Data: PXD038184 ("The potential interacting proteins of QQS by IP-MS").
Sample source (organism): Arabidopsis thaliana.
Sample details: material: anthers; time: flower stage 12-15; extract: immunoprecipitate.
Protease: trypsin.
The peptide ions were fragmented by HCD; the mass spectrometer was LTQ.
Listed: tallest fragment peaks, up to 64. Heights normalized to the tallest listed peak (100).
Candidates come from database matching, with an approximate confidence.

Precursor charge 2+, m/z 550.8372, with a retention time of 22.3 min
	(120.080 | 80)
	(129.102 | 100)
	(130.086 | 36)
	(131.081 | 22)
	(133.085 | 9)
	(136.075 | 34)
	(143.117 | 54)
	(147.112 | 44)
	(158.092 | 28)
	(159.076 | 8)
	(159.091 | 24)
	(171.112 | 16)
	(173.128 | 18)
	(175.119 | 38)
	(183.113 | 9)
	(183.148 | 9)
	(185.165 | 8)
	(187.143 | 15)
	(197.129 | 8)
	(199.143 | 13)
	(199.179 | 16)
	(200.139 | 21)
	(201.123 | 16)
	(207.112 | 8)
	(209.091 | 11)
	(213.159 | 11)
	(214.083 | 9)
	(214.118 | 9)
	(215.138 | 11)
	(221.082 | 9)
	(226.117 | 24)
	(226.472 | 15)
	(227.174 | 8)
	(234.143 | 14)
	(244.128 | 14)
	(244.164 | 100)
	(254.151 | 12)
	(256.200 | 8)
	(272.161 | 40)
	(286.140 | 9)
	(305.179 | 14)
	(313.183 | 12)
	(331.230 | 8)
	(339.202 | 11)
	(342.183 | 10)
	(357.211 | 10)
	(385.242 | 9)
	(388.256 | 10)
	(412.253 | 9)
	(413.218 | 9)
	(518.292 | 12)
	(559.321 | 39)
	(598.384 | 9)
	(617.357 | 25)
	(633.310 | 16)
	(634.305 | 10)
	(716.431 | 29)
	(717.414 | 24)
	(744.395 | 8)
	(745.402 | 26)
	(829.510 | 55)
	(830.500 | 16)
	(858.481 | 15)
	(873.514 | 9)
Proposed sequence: (+57.02)-TLLVVNVASK (confidence 80%)
Precursor neutral mass: 1099.660 Da
Ions assigned:
129.102  y1-H2O
130.086  y1-NH3
131.081  a1
147.112  y1
159.076  b1
234.143  y2
244.164  a2
254.151  b2-H2O
272.161  b2
305.179  y3
313.183  int VVN
385.242  b3
412.253  int VVNV
518.292  y5
617.357  y6
716.431  y7
829.510  y8